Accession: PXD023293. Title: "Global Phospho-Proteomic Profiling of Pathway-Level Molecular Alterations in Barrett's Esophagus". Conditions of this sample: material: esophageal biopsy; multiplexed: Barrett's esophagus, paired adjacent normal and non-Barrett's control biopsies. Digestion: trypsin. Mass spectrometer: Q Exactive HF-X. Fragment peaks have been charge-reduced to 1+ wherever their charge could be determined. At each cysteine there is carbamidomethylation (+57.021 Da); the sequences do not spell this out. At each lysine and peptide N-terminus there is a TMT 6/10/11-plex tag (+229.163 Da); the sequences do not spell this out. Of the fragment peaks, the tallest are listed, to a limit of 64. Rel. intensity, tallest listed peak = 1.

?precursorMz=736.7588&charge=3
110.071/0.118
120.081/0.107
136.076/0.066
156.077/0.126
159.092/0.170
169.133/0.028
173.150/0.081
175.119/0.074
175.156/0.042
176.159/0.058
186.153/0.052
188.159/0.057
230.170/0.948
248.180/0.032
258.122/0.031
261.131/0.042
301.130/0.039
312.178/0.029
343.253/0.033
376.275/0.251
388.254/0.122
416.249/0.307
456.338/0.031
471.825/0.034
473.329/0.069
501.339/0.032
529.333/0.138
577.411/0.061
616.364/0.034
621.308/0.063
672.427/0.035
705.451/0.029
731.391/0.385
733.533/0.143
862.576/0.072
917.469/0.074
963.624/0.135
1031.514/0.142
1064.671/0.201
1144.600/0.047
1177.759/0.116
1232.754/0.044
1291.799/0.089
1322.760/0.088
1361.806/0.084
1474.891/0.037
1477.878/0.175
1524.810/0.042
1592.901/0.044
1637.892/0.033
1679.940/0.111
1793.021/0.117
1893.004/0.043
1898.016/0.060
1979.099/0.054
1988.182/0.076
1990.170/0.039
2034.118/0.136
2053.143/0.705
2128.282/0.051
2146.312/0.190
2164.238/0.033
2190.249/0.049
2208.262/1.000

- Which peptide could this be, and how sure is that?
  WISDWNLTTEKK
Match confidence: 99%

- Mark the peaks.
  159.092 W immonium, 230.170 intact tag, 376.275 y1, 388.254 a1, 416.249 b1, 501.339 a2, 529.333 b2, 616.364 b3, 731.391 b4, 733.533 y2, 862.576 y3, 917.469 b5, 963.624 y4, 1031.514 b6, 1064.671 y5, 1144.600 b7, 1177.759 y6, 1291.799 y7, 1477.878 y8, 1592.901 y9, 1679.940 y10, 1793.021 y11, 2208.262 parent

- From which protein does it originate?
  Eukaryotic translation initiation factor 3 subunit M (EIF3M, Q7L2H7), residues 150 to 161.